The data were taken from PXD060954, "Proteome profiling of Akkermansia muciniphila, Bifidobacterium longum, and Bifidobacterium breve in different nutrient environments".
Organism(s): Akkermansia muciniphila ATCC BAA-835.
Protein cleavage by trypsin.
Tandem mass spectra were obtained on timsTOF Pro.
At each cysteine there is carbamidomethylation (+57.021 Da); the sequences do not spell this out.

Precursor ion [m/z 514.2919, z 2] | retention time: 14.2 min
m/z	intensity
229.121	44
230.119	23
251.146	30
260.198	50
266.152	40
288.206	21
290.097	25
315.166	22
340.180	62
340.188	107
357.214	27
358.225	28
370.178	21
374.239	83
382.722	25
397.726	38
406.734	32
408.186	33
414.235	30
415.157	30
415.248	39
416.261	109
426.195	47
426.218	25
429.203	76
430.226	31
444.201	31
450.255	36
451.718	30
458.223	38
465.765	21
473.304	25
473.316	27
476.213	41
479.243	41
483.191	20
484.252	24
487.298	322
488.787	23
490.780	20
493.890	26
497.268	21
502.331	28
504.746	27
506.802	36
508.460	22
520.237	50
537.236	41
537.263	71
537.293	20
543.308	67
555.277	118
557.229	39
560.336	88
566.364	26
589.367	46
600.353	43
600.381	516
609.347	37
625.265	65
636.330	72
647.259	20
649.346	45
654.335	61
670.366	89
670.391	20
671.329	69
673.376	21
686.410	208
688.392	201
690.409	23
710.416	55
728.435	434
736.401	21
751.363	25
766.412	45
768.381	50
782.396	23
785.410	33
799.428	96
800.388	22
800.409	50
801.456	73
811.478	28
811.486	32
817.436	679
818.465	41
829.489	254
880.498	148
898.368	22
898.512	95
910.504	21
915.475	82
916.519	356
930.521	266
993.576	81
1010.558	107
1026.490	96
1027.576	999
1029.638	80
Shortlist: {"PIEQSVNLK": 0.99}
Formula: C45H78N12O15
Precursor error: -1.7 ppm
Intensity explained: 39%
Bonds covered: 7 of 8
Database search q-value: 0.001
Neutral mass: 1026.569 Da
Ions assigned: 260.20 y2; 315.17 QSV internal; 340.19 b3; 357.21 y3-NH3; 374.24 y3; 414.24 SVNL internal; 458.22 IEQS internal; 465.77 y8^2+; 473.30 y4; 537.26 b5-H2O; 543.31 y5-NH3; 555.28 b5; 560.34 y5; 636.33 b6-H2O; 654.34 b6; 670.39 y6-H2O; 688.39 y6; 751.36 b7-NH3; 768.38 b7; 799.43 y7-H2O; 800.41 y7-NH3; 817.44 y7; 930.52 y8; 1027.58 precursor